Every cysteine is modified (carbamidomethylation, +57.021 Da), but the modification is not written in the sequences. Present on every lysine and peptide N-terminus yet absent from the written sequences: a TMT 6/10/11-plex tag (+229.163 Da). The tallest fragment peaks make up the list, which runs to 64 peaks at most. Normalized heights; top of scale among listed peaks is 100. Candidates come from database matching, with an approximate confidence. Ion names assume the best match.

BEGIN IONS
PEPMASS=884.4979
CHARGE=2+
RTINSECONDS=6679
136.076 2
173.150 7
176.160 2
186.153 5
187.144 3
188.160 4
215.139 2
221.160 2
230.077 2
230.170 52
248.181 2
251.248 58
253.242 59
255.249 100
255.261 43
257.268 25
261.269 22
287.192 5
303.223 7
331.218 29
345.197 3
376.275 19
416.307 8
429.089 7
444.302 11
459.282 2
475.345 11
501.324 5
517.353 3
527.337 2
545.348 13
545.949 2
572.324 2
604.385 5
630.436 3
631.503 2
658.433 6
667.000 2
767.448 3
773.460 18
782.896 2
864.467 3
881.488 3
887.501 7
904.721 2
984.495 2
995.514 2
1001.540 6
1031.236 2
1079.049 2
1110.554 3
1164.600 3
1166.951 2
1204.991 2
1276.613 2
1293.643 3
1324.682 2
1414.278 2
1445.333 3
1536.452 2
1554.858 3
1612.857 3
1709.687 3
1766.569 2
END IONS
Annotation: {"imm Y": 136.076, "whole tag": 230.170, "a1": 303.223, "b1": 331.218, "y1": 376.275, "a2": 416.307, "b2": 444.302, "y2": 475.345, "a3": 517.353, "b3-18": 527.337, "b3": 545.348, "y3": 604.385, "a4": 630.436, "b4": 658.433, "y4": 767.448, "b5": 773.460, "y5-17": 864.467, "y5": 881.488, "b6": 887.501, "b7": 1001.540, "y7": 1110.554, "b8": 1164.600, "b9-17": 1276.613, "b9": 1293.643, "y9": 1324.682}
Call: TITLDNNYEVK [secure, 99%]
Error: -0.4 ppm; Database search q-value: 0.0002; Source protein: Pre-mRNA-processing factor 19 (A0A3Q2CVW4); Organism: Cyprinodon variegatus; Residues the ladder does not order: none

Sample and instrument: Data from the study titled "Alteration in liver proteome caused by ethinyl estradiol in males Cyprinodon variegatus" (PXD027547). Sample: Cyprinodon variegatus. Sample conditions: run type: fraction series; material: liver; sex: male; TMT mix: 5 ethinyl estradiol 100 ng/L pools and 5 solvent control (DMSO) pools; time: 7 days exposure. The peptides come from proteins digested with trypsin. Spectra from LTQ Orbitrap Elite.